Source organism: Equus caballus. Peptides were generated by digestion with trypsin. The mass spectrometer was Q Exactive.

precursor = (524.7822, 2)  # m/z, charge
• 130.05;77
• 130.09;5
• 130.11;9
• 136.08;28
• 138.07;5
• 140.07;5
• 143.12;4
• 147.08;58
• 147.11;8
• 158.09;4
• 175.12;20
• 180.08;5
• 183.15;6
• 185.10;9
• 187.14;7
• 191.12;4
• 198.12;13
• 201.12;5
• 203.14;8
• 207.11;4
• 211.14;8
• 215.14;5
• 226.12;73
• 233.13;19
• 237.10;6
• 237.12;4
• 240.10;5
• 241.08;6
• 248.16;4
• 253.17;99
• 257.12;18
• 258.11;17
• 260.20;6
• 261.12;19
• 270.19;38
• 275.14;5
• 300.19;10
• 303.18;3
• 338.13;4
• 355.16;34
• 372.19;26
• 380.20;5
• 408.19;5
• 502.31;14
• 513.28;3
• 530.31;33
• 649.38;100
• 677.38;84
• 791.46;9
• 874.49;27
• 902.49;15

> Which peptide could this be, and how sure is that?
IRPYFPQQ, probability 0.99

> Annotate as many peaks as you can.
130.05 = y1-NH3, 136.08 = Imm-Y, 147.08 = y1, 198.12 = int(PQ-CO), 226.12 = int(PQ), 233.13 = int(PY-CO), 253.17 = b2-NH3, 257.12 = y2-H2O, 258.11 = y2-NH3, 261.12 = int(PY), 270.19 = b2, 275.14 = y2, 355.16 = y3-NH3, 372.19 = y3, 408.19 = int(PYF), 502.31 = a4, 513.28 = b4-NH3, 530.31 = b4, 649.38 = a5, 677.38 = b5, 874.49 = a7, 902.49 = b7